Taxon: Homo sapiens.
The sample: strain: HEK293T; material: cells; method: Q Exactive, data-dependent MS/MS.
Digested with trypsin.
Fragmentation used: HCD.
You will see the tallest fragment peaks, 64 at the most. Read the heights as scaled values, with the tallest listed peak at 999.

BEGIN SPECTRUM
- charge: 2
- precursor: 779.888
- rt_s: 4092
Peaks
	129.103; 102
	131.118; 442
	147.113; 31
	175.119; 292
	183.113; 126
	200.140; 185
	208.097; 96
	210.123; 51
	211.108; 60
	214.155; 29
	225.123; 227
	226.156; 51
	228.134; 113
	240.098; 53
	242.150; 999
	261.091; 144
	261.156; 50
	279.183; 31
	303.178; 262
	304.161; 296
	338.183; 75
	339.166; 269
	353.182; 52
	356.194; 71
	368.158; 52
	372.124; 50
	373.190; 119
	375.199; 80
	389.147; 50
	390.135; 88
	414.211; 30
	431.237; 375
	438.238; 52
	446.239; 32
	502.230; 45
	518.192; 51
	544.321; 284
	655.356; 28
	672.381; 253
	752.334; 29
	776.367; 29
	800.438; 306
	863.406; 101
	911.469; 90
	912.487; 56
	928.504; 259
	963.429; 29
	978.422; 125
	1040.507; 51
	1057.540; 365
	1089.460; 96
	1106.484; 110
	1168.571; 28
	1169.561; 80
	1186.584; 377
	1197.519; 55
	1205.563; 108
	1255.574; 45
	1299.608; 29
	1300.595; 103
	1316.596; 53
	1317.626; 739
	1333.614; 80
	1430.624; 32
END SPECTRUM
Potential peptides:
#1 LQMEQ[+0.9840]QQQLQQR (prob. 98%)
PTMs: deamidation on Q5 | Molecular formula: C63H107N21O23S | Cleavages seen: 10 of 11 | From protein: Mitochondrial import receptor subunit TOM22 homolog (TOMM22, Q9NS69) | Residues: 106-117 | Protein's organism: Homo sapiens
Interpreted peaks: y1+ at 175.119, a2+ at 214.155, b2-NH3+ at 225.123, b2+ at 242.150, internal ME at 261.091, y2+ at 303.178, internal MEQ[+0.9840]-H2O at 372.124, b3+ at 373.190, internal QME at 389.147, internal MEQ[+0.9840] at 390.135, y3-NH3+ at 414.211, y3+ at 431.237, b4+ at 502.230, internal QMEQ[+0.9840] at 518.192, y4+ at 544.321, y5-NH3+ at 655.356, y5+ at 672.381, y6+ at 800.438, y7-NH3+ at 911.469, y7+ at 928.504, y8-NH3+ at 1040.507, y8+ at 1057.540, y9-H2O+ at 1168.571, y9-NH3+ at 1169.561, y9+ at 1186.584, y10-H2O+ at 1299.608, y10-NH3+ at 1300.595, y10+ at 1317.626